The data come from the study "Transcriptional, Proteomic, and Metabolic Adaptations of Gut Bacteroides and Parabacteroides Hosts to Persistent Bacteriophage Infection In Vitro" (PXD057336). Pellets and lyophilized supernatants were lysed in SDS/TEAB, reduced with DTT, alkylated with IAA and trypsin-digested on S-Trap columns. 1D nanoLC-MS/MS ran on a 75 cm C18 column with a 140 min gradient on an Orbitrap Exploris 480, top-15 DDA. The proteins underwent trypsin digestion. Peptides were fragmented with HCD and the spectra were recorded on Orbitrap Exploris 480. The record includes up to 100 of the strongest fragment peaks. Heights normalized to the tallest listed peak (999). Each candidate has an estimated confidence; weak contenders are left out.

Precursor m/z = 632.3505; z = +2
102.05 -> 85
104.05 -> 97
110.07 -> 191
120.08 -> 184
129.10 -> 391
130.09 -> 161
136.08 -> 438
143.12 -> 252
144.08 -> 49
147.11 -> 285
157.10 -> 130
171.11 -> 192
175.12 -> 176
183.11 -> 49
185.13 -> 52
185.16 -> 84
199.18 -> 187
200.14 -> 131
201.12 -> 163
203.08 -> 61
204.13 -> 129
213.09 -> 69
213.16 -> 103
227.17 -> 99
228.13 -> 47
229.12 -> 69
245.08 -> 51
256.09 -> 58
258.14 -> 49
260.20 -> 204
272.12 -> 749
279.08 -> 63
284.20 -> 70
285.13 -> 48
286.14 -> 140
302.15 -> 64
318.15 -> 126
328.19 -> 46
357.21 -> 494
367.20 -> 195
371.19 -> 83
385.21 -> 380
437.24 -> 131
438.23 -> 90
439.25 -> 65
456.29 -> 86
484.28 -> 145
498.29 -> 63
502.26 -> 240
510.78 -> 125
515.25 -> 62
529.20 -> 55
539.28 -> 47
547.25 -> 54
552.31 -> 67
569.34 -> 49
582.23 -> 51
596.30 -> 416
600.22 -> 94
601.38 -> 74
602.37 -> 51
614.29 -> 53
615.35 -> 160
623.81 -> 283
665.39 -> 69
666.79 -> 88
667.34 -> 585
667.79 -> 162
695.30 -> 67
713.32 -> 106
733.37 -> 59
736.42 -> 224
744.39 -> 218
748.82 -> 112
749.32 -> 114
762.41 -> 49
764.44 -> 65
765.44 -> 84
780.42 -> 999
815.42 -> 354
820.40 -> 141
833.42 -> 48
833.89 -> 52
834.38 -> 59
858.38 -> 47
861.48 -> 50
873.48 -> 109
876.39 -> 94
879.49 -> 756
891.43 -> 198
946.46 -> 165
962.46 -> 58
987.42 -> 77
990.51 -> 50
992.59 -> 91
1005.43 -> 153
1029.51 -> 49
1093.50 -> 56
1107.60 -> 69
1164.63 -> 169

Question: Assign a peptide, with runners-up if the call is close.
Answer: VGDIVLAGTAYGK
Certainty: 0.99

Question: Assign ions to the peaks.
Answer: 147.11 -> y1+; 204.13 -> y2+; 367.20 -> y3+; 539.28 -> y5+; 596.30 -> y6+; 667.34 -> y7+; 780.42 -> y8+; 879.49 -> y9+; 1107.60 -> y11+; 1164.63 -> y12+; 157.10 -> b2+; 272.12 -> b3+; 385.21 -> b4+; 484.28 -> b5+; 130.09 -> y1-NH3+; 762.41 -> y8-H2O+; 861.48 -> y9-H2O+; 129.10 -> a2+; 357.21 -> a4+; 185.13 -> int LA; 185.16 -> int IV-CO; 201.12 -> int DI-CO; 213.16 -> int IV; 229.12 -> int DI; 284.20 -> int VLA; 286.14 -> int GDI; 328.19 -> int DIV; 136.08 -> imm(Y)
Probably co-isolated: EDFHAIYELK (2+, m/z 632.81): 245.08 -> b2+; 260.20 -> y2+; 529.20 -> b4+; 552.31 -> y4+; 665.39 -> y5+; 713.32 -> b6+; 736.42 -> y6+; 873.48 -> y7+; 1005.43 -> b8+